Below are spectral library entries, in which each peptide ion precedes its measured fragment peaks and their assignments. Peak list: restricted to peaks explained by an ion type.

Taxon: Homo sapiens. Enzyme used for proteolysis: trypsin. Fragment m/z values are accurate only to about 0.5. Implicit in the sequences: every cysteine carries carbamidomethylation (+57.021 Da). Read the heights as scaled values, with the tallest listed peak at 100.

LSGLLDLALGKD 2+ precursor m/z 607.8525
(319.13, 18) = y3;(343.21, 17) = a4;(371.21, 19) = b4;(432.21, 24) = y4;(484.27, 33) = b5
(503.20, 19) = y5;(599.08, 100) = precursor-H2O 2+;(712.51, 24) = b7;(731.46, 45) = y7;(765.50, 12) = b8-H2O
(783.48, 30) = b8;(844.55, 67) = y8;(845.75, 14) = y8 13C;(896.60, 45) = b9;(953.65, 26) = b10
(1014.66, 28) = y10
Probability: 99%